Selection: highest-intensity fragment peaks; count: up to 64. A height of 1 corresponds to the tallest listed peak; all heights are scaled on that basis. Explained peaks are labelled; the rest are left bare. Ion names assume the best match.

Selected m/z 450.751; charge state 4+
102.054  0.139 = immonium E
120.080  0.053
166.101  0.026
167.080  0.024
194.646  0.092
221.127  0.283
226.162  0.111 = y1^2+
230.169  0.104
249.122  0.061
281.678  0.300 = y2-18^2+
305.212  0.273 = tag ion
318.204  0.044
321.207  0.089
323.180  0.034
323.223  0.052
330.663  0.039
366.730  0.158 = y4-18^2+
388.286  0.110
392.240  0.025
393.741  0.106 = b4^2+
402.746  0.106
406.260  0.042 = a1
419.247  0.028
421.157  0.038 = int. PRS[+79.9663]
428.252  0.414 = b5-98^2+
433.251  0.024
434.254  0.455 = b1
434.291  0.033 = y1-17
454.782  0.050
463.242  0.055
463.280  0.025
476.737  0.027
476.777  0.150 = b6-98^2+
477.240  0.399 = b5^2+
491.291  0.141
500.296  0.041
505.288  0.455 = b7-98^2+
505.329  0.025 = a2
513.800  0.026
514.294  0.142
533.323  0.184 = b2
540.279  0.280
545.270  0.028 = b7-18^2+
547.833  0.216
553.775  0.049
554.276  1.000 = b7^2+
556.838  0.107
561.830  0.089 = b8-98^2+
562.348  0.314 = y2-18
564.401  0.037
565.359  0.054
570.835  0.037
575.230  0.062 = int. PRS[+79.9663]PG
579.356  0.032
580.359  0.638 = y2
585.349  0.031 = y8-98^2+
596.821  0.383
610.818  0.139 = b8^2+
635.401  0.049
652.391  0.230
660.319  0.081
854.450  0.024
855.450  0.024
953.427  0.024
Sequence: [+304.2071]-EVPRS[+79.9663]PGIEK[+304.2071]
Posterior probability: 0.99
PTMs: a TMTpro tag on the N-terminus, phosphorylation on S5 and a TMTpro tag on K10
Matched intensity: 63%
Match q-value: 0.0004
Precursor neutral mass: 1798.975 Da
Order not fixed by the main ion series: P3-R4, P6-G7

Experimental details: Recorded for this sample: fraction: 5. Protein cleavage by trypsin. Fragmented by HCD.